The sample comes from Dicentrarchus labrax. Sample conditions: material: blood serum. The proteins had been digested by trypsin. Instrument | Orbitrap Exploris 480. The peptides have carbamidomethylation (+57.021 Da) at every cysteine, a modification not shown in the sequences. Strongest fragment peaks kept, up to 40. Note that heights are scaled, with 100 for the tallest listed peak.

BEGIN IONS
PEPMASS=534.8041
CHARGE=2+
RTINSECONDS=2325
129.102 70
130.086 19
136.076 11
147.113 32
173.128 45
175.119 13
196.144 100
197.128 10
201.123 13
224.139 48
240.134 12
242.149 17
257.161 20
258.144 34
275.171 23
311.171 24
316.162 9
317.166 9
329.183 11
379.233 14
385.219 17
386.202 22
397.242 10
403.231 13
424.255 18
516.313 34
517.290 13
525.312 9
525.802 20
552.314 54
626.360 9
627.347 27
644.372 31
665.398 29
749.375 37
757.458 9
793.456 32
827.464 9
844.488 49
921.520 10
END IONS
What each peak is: 147.11 y1 +K | 275.17 y2 +Q | 403.23 y3 +Q | 516.31 y4 +L | 644.37 y5 +Q | 757.46 y6 +I | 379.23 y6 2+ | 844.49 y7 +S | 129.10 y1-H2O | 130.09 y1-NH3 | 257.16 y2-H2O | 258.14 y2-NH3 | 385.22 y3-H2O | 386.20 y3-NH3 | 627.35 y5-NH3 | 827.46 y7-NH3 | 197.13 a2 | 525.80 precursor-H2O 2+ | 311.17 int(SIQ-H2O) | 329.18 int(SIQ)
Leading candidate: [Gln->pyro-Glu]-QLSIQLQQK, probability 0.99
Elemental formula: C47H81N13O15
Calculated monoisotopic mass: 1067.5975 Da
Error: -3.6 ppm
Intensity explained: 50%
Bond coverage: 7 of 8
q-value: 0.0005
Precursor neutral mass: 1067.594 Da